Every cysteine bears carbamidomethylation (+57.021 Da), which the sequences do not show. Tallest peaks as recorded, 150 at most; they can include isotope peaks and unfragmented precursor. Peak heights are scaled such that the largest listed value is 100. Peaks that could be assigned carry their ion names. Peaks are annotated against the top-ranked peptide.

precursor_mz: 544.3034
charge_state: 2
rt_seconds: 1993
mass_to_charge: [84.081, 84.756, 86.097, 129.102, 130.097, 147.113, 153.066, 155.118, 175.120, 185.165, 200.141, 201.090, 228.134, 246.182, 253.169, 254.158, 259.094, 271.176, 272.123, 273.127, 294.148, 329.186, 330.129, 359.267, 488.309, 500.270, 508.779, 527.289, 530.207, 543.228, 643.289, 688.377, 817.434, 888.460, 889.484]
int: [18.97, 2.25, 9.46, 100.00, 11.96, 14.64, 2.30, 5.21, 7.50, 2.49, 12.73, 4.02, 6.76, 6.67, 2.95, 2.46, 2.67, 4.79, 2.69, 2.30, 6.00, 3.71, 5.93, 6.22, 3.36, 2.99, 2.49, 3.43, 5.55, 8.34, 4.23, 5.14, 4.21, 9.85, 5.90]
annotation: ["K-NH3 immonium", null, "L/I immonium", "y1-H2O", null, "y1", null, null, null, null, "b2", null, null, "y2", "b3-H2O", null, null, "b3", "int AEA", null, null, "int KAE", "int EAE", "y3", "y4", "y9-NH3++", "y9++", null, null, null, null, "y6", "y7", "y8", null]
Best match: AKAEAEELVK
Match probability: 99%
Modifications: none
Formula: C47H82N12O17
Intensity explained: 72%
Cleavages seen: 8 of 9
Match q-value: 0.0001
Measured neutral mass: 1086.592 Da
Order not fixed by the main ion series: A5-E6

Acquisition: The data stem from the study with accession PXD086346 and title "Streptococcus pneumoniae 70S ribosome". The origin of the sample is Streptococcus pneumoniae TIGR4. Conditions of this sample: strain: TIGR4; material: purified 70S ribosome; extract: in-gel trypsin digest, three gel slices. Enzyme used for proteolysis: trypsin. The mass spectrometer used for acquisition was Q Exactive HF.